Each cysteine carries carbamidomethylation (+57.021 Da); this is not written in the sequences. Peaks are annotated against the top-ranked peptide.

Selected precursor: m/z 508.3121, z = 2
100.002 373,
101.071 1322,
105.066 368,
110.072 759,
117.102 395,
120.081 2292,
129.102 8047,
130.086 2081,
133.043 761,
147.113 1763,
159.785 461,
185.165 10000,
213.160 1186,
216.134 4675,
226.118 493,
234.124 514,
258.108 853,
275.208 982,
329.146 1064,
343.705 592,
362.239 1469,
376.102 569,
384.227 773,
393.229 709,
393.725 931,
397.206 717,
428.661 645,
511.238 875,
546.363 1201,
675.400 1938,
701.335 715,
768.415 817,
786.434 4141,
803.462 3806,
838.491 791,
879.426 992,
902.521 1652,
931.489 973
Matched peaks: 101.071 -> imm(Q), 129.102 -> y1-H2O, 130.086 -> y1-NH3, 147.113 -> y1, 185.165 -> a2, 213.160 -> b2, 216.134 -> int. SK, 258.108 -> int. QE, 275.208 -> y2, 329.146 -> int. QEA, 362.239 -> y3, 393.229 -> y7-H2O^2+, 393.725 -> y7-NH3^2+, 546.363 -> y5, 675.400 -> y6, 786.434 -> y7-NH3, 803.462 -> y7
Match: LVQEALSKK [99%]
Formula: C45H82N12O14
Error: +2.3 ppm
Intensity explained: 74%
Bonds covered: 6 of 8
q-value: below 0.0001
Protein match: Proline--tRNA ligase (proS, A0A0B7H3D2)
Residues: 568-576
Measured neutral mass: 1014.610 Da

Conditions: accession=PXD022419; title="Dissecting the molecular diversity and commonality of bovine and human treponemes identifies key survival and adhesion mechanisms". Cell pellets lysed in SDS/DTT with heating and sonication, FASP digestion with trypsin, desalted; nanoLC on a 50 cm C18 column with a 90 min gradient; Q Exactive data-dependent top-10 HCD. The sample: material: cell pellet. Digest: trypsin. These spectra were measured on Q Exactive.